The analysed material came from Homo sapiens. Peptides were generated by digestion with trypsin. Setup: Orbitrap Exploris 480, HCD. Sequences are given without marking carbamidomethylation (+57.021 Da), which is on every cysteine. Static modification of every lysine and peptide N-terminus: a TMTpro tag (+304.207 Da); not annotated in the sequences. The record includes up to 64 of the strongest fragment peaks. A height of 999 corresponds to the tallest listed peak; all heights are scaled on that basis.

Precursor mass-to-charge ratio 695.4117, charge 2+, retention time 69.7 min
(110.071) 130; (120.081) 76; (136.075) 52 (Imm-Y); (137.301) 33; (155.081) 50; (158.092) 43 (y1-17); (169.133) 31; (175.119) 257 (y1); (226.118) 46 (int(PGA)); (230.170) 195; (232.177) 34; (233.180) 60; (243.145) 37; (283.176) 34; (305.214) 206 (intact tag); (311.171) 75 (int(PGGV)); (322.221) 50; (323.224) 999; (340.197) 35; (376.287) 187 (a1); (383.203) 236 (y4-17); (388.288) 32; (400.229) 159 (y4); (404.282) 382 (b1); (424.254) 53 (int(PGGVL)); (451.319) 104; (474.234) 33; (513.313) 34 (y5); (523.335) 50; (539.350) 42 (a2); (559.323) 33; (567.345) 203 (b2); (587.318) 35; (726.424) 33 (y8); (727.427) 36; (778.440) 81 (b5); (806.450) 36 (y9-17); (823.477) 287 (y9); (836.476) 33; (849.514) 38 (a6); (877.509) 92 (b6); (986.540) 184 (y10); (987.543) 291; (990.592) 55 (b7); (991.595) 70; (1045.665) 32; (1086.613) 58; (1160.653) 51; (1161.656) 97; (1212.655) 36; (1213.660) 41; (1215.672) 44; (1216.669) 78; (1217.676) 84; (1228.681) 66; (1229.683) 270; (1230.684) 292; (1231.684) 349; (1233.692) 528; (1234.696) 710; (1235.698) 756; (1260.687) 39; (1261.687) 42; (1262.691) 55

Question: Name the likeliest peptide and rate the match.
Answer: VYPGGVLPGAR (prob. 0.99)

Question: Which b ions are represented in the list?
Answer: b1, b2, b5, b6 and b7.